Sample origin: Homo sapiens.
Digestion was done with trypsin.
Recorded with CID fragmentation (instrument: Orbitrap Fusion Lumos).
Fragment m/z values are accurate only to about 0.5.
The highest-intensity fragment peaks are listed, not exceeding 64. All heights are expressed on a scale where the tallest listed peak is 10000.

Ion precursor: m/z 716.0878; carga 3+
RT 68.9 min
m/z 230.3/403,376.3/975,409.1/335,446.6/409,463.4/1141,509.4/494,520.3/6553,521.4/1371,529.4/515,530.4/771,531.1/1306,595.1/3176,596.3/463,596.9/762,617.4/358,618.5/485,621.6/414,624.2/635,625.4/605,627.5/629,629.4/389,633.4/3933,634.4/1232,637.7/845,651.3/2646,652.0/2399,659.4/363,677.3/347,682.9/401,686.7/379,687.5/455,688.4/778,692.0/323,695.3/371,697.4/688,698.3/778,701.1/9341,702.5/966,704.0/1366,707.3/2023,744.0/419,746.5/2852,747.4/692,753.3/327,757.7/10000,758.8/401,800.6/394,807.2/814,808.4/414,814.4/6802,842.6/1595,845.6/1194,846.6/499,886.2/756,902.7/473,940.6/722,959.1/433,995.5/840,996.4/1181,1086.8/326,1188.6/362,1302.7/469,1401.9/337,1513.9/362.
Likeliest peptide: [TMT6plex]-ISREESEQIVLIGSK[TMT6plex] (secure, 99%)
PTMs: a TMT 6/10/11-plex tag on the N-terminus and a TMT 6/10/11-plex tag on K15; Calculated monoisotopic mass: 2145.2411 Da; Precursor error: +0.2 ppm; Intensity explained: 74%; Backbone bonds with an ion: 10 of 14; Protein match: Tyrosine-protein kinase SYK (SYK, P43405); Position in protein: 173-187; Observed mass: 2145.242 Da
Interpreted peaks:
y1: 376.3
y2: 463.4
y3: 520.3
y3 M+1: 521.4
b7++: 531.1
b8++: 595.1
y4: 633.4
y4 M+1: 634.4
b9++: 651.3
y10++: 652.0
a4: 687.5
b10-H2O++: 692.0
b4-H2O: 697.4
b10++: 701.1
y5: 746.5
y5 M+1: 747.4
b11++: 757.7
b12++: 814.4
b13++: 842.6
y6: 845.6
y6 M+1: 846.6
b14++: 886.2
y14++: 902.7
y7-H2O: 940.6
y8: 1086.8
b8: 1188.6
y10: 1302.7
b11: 1513.9